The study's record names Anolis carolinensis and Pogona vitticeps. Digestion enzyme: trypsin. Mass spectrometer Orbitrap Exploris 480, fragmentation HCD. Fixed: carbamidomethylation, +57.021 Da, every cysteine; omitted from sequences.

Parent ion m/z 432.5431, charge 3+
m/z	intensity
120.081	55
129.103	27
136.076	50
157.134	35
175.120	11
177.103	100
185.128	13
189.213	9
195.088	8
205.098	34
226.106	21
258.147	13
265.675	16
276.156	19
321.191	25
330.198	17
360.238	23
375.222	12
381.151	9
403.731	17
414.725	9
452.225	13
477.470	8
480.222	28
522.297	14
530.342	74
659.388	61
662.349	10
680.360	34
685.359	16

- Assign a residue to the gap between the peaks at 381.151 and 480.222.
  The residue matching the gap of 99.071 is valine (V), residue mass 99.068.

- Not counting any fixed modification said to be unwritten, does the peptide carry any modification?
  No.

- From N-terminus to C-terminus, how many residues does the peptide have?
  Number of residues: 11.

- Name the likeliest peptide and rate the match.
  GHEGVMYFVEK
Estimated confidence: confident

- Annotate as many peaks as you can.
  immonium F at 120.081, y1-H2O at 129.103, immonium Y at 136.076, b2 at 195.088, y2-H2O at 258.147, y2 at 276.156, y3 at 375.222, b4 at 381.151, a5 at 452.225, b5 at 480.222, y4 at 522.297, y5 at 685.359